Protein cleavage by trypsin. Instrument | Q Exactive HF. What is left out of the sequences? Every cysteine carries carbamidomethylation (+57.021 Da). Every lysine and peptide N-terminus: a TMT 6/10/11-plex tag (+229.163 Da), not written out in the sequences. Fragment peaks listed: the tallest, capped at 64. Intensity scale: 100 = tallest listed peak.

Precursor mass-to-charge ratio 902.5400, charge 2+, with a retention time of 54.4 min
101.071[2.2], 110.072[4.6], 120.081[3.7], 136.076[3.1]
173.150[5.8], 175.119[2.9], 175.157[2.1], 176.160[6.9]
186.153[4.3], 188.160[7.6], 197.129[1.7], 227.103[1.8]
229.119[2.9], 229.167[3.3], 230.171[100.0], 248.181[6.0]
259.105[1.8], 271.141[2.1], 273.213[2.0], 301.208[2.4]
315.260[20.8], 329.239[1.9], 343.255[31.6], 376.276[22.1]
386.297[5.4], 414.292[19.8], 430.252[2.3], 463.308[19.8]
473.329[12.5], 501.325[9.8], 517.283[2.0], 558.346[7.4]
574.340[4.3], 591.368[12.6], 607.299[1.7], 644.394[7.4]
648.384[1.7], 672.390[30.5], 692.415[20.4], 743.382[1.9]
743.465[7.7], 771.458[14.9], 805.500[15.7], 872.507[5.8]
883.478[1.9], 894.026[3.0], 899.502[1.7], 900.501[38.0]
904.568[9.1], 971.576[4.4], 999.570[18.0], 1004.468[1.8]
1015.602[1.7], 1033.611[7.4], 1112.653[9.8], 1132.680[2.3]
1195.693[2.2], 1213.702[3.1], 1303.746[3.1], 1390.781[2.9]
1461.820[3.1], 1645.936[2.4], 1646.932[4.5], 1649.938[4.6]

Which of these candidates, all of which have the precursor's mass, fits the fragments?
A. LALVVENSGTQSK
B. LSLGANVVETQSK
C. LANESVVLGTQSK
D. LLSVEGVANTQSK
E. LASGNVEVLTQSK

Option E. Count of matched b and y ions: 10 for A, 8 for B, 11 for C, 8 for D and 21 for E.

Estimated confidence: very high, 99%
Labelled peaks:
- 376.276: y1
- 463.308: y2
- 591.368: y3
- 692.415: y4
- 805.500: y5
- 904.568: y6
- 1033.611: y7
- 1132.680: y8
- 1303.746: y10
- 1390.781: y11
- 1461.820: y12
- 343.255: b1
- 414.292: b2
- 501.325: b3
- 558.346: b4
- 672.390: b5
- 771.458: b6
- 900.501: b7
- 999.570: b8
- 1112.653: b9
- 1213.702: b10
- 574.340: y3-NH3
- 1015.602: y7-H2O
- 883.478: b7-NH3
- 1195.693: b10-H2O
- 315.260: a1
- 386.297: a2
- 473.329: a3
- 644.394: a5
- 743.465: a6
- 872.507: a7
- 971.576: a8
- 894.026: parent-NH3(2+)
- 229.119: internal VE
- 259.105: internal SGN
- 271.141: internal GNV
- 101.071: Imm-Q
- 230.171: tag ion